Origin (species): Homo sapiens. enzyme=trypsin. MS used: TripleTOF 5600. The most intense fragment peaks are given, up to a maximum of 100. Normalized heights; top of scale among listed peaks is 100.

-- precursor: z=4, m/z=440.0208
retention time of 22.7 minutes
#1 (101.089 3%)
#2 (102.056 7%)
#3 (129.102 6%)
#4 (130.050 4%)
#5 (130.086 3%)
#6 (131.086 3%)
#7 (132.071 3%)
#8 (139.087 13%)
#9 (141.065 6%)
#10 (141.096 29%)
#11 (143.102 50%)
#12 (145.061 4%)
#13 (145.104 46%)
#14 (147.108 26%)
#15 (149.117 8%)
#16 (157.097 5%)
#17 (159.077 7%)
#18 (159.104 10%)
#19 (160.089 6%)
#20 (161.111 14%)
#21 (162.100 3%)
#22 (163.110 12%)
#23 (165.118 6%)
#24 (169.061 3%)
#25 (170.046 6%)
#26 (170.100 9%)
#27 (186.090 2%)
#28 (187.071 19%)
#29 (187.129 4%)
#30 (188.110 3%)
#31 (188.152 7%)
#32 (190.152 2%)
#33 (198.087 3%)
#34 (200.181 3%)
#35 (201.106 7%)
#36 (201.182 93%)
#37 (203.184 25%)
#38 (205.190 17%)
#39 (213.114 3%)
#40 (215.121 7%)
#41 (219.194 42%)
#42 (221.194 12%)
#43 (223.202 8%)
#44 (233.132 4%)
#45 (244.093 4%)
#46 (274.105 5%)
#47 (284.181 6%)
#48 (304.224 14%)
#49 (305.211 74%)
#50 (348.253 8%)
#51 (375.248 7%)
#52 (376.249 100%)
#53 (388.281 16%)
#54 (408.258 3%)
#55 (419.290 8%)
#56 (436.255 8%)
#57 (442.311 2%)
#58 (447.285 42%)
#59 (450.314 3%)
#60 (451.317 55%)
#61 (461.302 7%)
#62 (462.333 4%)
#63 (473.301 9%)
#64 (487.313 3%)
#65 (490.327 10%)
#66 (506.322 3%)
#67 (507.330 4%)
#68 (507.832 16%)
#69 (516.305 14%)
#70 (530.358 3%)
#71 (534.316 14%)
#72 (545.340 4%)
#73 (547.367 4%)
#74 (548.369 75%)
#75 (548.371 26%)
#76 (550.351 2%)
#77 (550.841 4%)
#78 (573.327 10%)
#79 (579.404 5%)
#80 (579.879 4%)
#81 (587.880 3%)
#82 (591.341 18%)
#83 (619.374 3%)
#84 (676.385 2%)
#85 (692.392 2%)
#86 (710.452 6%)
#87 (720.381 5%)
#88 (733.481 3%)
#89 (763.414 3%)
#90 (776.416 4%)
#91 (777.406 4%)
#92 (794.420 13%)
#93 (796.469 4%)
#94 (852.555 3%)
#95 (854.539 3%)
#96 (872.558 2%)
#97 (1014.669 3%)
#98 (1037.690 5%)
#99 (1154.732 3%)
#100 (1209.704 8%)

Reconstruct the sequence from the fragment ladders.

Precursor at m/z 440.0208 and 4+, hence neutral mass 1756.054 Da.

y series, C-terminal residue first, counted from water plus a proton (19.018):
y1 451.317: +432.299 = K(+304.21)
y2 548.371: +97.054 = P
y4 1037.690: +489.319 = tentatively G + K(+304.21), order unknown
The whole peptide (MH+) lies 719.37 above the last y ion, matching a gap, not read here

b ladder from the N-terminus, baseline proton = 1.007:
b1 376.249: +375.242 = A with the terminal +304.21
b2 447.285: +71.036 = A
b3 534.316: +87.031 = S
b4 591.341: +57.025 = G
b5 720.381: +129.040 = E
b6 777.406: +57.025 = G
b7 1209.704: +432.298 = K(+304.21)
Interval from the last b ion to the full peptide (MH+ less H2O): 529.35 = tentatively K(+304.21) + P, order unknown

[iTRAQ8plex]-AASGEGK[iTRAQ8plex]PK[iTRAQ8plex], calculated mass 1756.061 Da, is the peptide that was matched.

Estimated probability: 99%
Ions assigned: 451.317 (y1) | 548.371 (y2) | 1037.690 (y4) | 376.249 (b1) | 447.285 (b2) | 534.316 (b3) | 591.341 (b4) | 720.381 (b5) | 777.406 (b6) | 1209.704 (b7) | 530.358 (y2-H2O) | 516.305 (b3-H2O) | 573.327 (b4-H2O) | 348.253 (a1) | 419.290 (a2) | 506.322 (a3) | 244.093 (int. GEG) | 619.374 (int. EGK[iTRAQ8plex]) | 102.056 (imm. E) | 305.211 (cleaved tag)